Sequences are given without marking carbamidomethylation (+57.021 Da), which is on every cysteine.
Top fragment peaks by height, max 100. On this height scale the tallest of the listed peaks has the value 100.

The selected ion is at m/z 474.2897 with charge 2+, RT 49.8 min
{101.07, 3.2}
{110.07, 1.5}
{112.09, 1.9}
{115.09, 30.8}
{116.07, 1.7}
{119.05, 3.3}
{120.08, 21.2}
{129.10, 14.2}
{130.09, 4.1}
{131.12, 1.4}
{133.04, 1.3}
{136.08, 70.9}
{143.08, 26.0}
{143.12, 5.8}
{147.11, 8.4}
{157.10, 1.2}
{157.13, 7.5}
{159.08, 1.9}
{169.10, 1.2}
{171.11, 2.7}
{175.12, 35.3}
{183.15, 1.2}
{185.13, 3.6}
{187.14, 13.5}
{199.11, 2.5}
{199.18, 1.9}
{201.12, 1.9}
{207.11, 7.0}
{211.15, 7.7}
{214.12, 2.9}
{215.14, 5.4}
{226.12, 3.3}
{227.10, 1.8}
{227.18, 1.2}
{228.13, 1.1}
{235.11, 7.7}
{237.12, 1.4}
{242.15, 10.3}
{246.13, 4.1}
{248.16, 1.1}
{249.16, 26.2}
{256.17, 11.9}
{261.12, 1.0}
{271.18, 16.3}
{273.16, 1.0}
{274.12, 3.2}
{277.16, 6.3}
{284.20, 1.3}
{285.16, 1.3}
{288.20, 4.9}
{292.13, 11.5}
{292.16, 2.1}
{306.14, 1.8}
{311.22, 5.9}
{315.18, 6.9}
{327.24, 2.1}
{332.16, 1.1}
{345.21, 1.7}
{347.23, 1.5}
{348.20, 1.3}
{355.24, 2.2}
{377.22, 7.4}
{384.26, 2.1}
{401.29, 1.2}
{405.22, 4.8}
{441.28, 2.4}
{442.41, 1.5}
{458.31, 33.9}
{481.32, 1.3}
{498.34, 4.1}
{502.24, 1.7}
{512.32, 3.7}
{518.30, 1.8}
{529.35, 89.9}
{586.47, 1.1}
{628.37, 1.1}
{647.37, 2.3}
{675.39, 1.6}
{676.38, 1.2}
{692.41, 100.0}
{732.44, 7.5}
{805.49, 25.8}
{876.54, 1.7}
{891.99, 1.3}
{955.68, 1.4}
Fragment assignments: [(175.12, "y_1 +R"), (288.20, "y_2 +I"), (401.29, "y_3 +L"), (458.31, "y_4 +G"), (529.35, "y_5 +A"), (692.41, "y_6 +Y"), (805.49, "y_7 +L"), (876.54, "y_8 +A"), (143.08, "b_2 +AA"), (256.17, "b_3 +L"), (271.18, "y_2-17"), (384.26, "y_3-17"), (441.28, "y_4-17"), (512.32, "y_5-17"), (675.39, "y_6-17"), (115.09, "a_2"), (143.12, "int GL-28"), (157.13, "int AL-28"), (171.11, "int GL"), (185.13, "int AL"), (199.18, "int LI-28"), (207.11, "int YA-28"), (227.18, "int LI"), (235.11, "int YA"), (242.15, "int AGL"), (249.16, "int LY-28"), (277.16, "int LY"), (284.20, "int GLI"), (292.13, "int YAG"), (348.20, "int ALY"), (355.24, "int AGLI"), (405.22, "int LYAG"), (112.09, "imm. R-17"), (136.08, "imm. Y")]
Likeliest peptide: AALYAGLIR
Certainty: high
PTMs: none
Elemental formula: C44H74N12O11
Backbone bonds with an ion: 8 of 8
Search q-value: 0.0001
Precursor neutral mass: 946.565 Da
Residues the ladder does not order: none

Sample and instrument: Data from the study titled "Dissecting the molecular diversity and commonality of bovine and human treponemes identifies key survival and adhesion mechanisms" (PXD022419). The protease here was trypsin. Acquisition was done on Q Exactive.